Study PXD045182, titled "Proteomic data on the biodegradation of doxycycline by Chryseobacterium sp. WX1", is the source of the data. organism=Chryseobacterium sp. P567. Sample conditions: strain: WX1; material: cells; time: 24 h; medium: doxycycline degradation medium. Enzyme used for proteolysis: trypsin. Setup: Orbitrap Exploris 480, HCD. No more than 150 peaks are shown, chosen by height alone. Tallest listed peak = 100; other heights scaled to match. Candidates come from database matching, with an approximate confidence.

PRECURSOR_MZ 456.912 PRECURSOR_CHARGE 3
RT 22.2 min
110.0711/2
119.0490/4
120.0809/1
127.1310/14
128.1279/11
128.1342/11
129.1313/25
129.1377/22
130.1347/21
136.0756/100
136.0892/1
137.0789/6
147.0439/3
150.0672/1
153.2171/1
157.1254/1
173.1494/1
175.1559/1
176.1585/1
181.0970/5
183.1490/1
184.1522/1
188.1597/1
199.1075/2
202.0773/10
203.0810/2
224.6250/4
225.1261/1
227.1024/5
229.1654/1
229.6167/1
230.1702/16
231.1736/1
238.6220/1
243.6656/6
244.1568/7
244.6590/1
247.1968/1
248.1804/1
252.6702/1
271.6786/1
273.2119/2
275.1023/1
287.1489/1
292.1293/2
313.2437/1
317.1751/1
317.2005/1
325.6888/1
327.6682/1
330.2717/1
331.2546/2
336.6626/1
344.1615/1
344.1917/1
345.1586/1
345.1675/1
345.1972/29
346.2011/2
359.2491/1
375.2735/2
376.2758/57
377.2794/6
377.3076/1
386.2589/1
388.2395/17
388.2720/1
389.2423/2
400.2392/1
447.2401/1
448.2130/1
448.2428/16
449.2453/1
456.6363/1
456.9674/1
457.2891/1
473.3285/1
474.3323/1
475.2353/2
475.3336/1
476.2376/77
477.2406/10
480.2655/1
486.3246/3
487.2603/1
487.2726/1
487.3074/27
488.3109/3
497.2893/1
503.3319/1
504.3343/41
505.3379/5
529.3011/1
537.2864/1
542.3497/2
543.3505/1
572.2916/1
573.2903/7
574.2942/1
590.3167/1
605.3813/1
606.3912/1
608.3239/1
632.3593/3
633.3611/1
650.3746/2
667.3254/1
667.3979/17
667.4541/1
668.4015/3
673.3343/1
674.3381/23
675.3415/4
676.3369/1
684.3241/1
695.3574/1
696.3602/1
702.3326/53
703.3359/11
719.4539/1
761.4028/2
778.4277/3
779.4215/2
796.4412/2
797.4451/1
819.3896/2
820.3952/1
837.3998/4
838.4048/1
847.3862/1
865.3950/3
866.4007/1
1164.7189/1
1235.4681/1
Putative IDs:
#1 [TMT6plex]-DMPEYQK[TMT6plex] [0.99]
Elemental formula: C55[13C]8H99N11[15N]2O18S | Share of listed intensity explained: 85% | Cleavages seen: 6 of 6 | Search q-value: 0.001 | Neutral mass: 1367.714 Da
What each peak is:
376.2758  y1+
504.3343  y2+
252.6702  y2++
667.3979  y3+
796.4412  y4+
345.1972  b1+
476.2376  b2+
573.2903  b3+
702.3326  b4+
865.3950  b5+
359.2491  y1-NH3+
486.3246  y2-H2O+
487.3074  y2-NH3+
244.1568  y2-NH3++
650.3746  y3-NH3+
325.6888  y3-NH3++
778.4277  y4-H2O+
684.3241  b4-H2O+
847.3862  b5-H2O+
317.2005  a1+
448.2428  a2+
674.3381  a4+
837.3998  a5+
199.1075  int. PE-CO
227.1024  int. PE
292.1293  int. YQ
136.0756  Imm-Y
230.1702  cleaved tag
127.1310  tag reporter
128.1279  tag reporter
128.1342  tag reporter
129.1313  tag reporter
129.1377  tag reporter
130.1347  tag reporter
137.0789  Imm-Y M+1
231.1736  cleaved tag M+1
244.6590  y2-NH3++ M+1
346.2011  b1+ M+1
377.2794  y1+ M+1
449.2453  a2+ M+1
477.2406  b2+ M+1
488.3109  y2-NH3+ M+1
505.3379  y2+ M+1
574.2942  b3+ M+1
668.4015  y3+ M+1
675.3415  a4+ M+1
703.3359  b4+ M+1
797.4451  y4+ M+1
838.4048  a5+ M+1
866.4007  b5+ M+1